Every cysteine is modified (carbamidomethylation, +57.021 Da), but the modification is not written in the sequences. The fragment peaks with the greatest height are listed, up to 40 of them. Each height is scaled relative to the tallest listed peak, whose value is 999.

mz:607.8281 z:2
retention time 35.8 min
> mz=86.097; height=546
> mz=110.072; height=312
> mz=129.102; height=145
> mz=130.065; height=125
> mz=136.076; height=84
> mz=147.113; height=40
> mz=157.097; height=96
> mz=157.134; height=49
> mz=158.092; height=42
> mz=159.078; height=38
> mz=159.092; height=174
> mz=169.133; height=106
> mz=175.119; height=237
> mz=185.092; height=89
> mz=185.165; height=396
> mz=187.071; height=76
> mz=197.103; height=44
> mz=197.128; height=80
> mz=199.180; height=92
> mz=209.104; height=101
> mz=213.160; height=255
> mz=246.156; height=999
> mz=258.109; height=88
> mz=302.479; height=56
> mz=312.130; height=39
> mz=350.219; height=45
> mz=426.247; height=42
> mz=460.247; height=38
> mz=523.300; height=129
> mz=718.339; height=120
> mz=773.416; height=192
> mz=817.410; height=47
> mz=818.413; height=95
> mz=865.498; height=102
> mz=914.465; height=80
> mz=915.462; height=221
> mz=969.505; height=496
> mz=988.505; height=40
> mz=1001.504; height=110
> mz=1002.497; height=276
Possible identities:
  GRDILAEVDAR, probability 0.90
PTMs: none; Share of listed intensity explained: 43%; Bond coverage: 4 of 10
What each peak is: 246.156 = y(2) | 86.097 = imm(L/I) | 969.505 = b(9) | 175.119 = y(1) | 773.416 = y(7) | 187.071 = int DA | 197.103 = b(2)-NH3 | 158.092 = y(1)-NH3 | 312.130 = b(3)-NH3 | 159.078 = int DA-CO | 460.247 = y(4)

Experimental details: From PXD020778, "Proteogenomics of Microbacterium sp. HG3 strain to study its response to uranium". Sample origin: Microbacterium sp. Recorded for this sample: strain: HG3. Protease for the digest: trypsin. Measurements were performed with Q Exactive HF as the instrument.